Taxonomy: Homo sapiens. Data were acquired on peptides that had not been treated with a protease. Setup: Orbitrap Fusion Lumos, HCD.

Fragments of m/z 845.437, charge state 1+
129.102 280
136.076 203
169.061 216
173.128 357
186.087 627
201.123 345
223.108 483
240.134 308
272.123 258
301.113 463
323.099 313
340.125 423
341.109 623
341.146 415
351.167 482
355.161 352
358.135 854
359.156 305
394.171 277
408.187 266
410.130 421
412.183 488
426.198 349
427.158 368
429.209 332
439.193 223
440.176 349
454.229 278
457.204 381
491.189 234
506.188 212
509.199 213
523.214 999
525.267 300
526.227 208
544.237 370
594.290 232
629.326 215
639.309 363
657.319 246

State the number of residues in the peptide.
It has 9 residues.

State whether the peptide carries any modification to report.
Nope.

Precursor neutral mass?
Neutral mass: 844.430 Da; formula: (m/z − 1.00728) × 1.

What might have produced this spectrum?
GQGDVSIGI (prob. 99%)

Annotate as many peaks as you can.
358.135 is b4; 186.087 is b2; 341.109 is b4-NH3; 301.113 is int QGD; 340.125 is b4-H2O; 457.204 is b5; 544.237 is b6; 639.309 is b7-H2O; 440.176 is b5-NH3; 429.209 is a5; 359.156 is int GDVS; 272.123 is int GDV; 657.319 is b7; 439.193 is b5-H2O; 629.326 is a7; 526.227 is b6-H2O

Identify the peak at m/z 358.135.
The ion b4 accounts for m/z 358.135: the first 4 residues (GQGD), charge 1+.

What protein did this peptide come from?
Filamin-A (FLNA, P21333), residues 800 to 808 (not unique: other genes encoding it, 1).

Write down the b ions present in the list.
b2, b4, b5, b6 and b7.